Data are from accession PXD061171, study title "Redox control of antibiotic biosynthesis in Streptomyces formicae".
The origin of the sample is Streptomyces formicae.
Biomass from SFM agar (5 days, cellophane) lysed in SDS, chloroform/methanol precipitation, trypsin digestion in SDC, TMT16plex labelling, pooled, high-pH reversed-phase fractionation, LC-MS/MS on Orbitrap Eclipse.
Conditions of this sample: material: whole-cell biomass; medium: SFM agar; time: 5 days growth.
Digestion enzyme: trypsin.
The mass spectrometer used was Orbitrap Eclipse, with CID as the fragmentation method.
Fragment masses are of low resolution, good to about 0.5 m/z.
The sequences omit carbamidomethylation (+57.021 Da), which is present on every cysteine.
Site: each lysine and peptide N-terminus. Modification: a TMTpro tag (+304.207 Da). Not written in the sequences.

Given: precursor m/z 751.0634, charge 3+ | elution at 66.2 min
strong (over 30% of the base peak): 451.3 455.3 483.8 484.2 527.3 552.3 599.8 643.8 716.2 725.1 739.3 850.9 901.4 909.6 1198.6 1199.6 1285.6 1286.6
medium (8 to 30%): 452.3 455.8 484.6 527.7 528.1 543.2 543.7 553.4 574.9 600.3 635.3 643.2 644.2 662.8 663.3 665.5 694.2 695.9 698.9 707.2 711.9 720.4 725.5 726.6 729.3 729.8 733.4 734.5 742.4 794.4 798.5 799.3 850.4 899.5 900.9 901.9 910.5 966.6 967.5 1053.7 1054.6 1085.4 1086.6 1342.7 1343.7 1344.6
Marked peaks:
y1 451.3
y1 isotope 452.3
y5²⁺ 455.3
y6²⁺ 483.8
y7²⁺ 527.3
b8²⁺ 543.2
y2 552.3
y2 isotope 553.4
b9²⁺ 599.8
b4 635.3
b10²⁺ 643.8
y3 665.5
b12²⁺ 720.4
b5 798.5
b14²⁺ 850.4
b6 899.5
b15²⁺ 901.4
y5 909.6
y5 isotope 910.5
y6 966.6
y6 isotope 967.5
y7 1053.7
y7 isotope 1054.6
b8 1085.4
b9 1198.6
b9 isotope 1199.6
b10 1285.6
b11 1342.7
b11 isotope 1343.7
Putative IDs:
1. DSGAYTGEISGPM[Oxidation]LTK (prob. 0.99)
PTMs: oxidation on M13; Calculated monoisotopic mass: 2250.1699 Da; Precursor mass error: -0.7 ppm; Share of listed intensity explained: 56%; Bonds covered: 11 of 15; Residues whose order the peaks leave open: D1-A4, G7-E8